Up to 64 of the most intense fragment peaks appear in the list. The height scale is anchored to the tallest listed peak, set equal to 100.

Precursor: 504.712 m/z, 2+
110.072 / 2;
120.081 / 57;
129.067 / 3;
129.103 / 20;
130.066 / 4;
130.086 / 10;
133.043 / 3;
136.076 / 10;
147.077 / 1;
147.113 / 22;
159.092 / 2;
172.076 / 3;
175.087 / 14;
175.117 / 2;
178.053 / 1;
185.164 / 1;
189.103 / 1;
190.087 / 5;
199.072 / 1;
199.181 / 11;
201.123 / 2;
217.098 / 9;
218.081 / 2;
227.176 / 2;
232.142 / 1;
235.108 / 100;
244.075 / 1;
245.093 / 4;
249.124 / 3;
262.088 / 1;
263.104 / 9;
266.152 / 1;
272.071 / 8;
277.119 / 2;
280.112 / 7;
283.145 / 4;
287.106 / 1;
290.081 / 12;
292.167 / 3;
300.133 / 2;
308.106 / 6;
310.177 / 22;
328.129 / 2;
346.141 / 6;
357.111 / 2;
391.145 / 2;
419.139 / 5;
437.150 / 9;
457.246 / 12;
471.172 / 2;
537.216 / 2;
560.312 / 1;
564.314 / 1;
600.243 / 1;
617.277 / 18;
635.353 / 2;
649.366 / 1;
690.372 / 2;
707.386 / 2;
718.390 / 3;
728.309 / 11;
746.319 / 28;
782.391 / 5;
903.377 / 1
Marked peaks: F immonium = 120.081, y1-H2O = 129.103, y1-NH3 = 130.086, C(cam) immonium = 133.043, Y immonium = 136.076, y1 = 147.113, a2 = 235.108, b2-H2O = 245.093, int. FE-CO = 249.124, int. EC[Carbamidomethyl]-CO = 262.088, b2 = 263.104, int. EC[Carbamidomethyl]-H2O = 272.071, int. FE = 277.119, int. C[Carbamidomethyl]F-CO = 280.112, int. EC[Carbamidomethyl] = 290.081, y2-H2O = 292.167, int. C[Carbamidomethyl]F = 308.106, y2 = 310.177, int. FEC[Carbamidomethyl]-H2O = 419.139, int. FEC[Carbamidomethyl] = 437.150, y3 = 457.246, int. C[Carbamidomethyl]FY = 471.172, y4 = 617.277, y5-H2O = 728.309, y5 = 746.319
Possible sequences:
#1 DFEC[Carbamidomethyl]FYK, near certain
Mods: carbamidomethylation on C4
Backbone bonds with an ion: 5 of 6
Measured neutral mass: 1007.409 Da

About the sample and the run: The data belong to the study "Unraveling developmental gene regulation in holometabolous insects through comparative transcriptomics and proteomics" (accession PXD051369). Taxonomy: Bombyx mori. Experimental condition: material: whole animal; time: pupa, day 3 post-pupation; stage: pupa. The digestion used trypsin. Mass spectrometer: Orbitrap Exploris 480. Fragmentation method: HCD.